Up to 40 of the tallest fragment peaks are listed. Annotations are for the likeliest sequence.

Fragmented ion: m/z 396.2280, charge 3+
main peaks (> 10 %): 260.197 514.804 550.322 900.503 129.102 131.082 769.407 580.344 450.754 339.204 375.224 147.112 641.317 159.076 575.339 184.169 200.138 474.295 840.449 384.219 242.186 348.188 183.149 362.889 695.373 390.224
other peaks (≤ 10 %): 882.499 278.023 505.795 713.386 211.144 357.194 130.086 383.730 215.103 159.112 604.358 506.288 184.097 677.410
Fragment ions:
ion	m/z
y(1) +K	147.112
y(2) +I	260.197
y(3) +D	375.224
y(4) +V	474.295
y(5) +T	575.339
y(7) +PK(succ)	900.503
y(7)(2+)	450.754
y(8)(2+) +K	514.804
y(9)(2+) +A	550.322
b(2) +SA	159.076
b(4) +KP	384.219
b(6) +K(succ)T	713.386
b(6)(2+)	357.194
y(1)-18	129.102
y(1)-17	130.086
y(2)-18	242.186
y(7)-18	882.499
y(8)-18(2+)	505.795
y(8)-17(2+)	506.288
b(6)-18	695.373
b(6)-18(2+)	348.188
a(2)	131.082
prec-18(3+)	390.224
internal-AK	200.138
internal-VD	215.103
internal-PK(succ)TVD	641.317
Proposed peptide: SAKPK(succ)TVDIK (confidence 0.99)
Explained intensity: 76% | Bond coverage: 9 of 9 | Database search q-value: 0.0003 | Protein match: ATP synthase subunit K, mitochondrial (ATP19, P81451) | Residues: 36-45 | Order not fixed by the main ion series: none

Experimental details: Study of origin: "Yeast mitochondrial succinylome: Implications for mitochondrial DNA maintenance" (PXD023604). The material is from Saccharomyces cerevisiae. The study maps lysine succinylation of proteins in purified mitochondria of Saccharomyces cerevisiae. Mitoplasts from wild type and an LSC1 deletion strain (succinyl-CoA ligase subunit) were analysed in biological triplicates, with anti-succinyllysine enrichment and a protein background aliquot. Sample details: material: mitochondria (mitoplasts); genotype: wild type; extract: anti-succinyllysine enrichment. Proteins were digested with trypsin. The instrument in this experiment was LTQ Orbitrap Elite; ions were fragmented by HCD.